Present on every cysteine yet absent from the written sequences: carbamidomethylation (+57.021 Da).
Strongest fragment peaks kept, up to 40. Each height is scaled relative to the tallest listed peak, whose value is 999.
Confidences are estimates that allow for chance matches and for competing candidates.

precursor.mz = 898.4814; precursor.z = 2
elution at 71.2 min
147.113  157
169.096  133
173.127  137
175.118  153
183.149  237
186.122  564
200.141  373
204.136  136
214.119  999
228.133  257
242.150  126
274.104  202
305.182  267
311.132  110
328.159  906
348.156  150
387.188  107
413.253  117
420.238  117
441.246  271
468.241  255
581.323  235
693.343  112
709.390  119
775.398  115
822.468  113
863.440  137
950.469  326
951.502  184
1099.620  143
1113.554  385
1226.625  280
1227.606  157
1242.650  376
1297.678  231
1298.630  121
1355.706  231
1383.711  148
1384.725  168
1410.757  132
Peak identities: 147.113 (y1), 186.122 (a2), 200.141 (internal-NI-28), 204.136 (y2), 214.119 (b2), 228.133 (internal-NI), 242.150 (internal-LQ), 305.182 (y3), 311.132 (b3-17), 328.159 (b3), 413.253 (a4), 441.246 (b4), 468.241 (y4), 581.323 (y5), 709.390 (y6), 822.468 (y7), 951.502 (y8), 1242.650 (y11), 1355.706 (y12)
Assignment: NVNILGSFELQLYTGK
Confidence: 0.99
Modifications: none
Molecular formula: C82H130N20O25
Theoretical neutral mass: 1794.9516 Da
Precursor error: -1.9 ppm
Backbone bonds with an ion: 12 of 15
Protein match: Protein-glutamine gamma-glutamyltransferase 4 (TGM4, P49221)
Protein's organism: Homo sapiens
Cleavage: one end was not made by the enzyme
Order taken from the database: N1-V2, G6-F8

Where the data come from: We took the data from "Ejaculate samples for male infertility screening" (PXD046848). The sample is from Homo sapiens. Cleaved with trypsin. The peptides were measured on Q Exactive HF.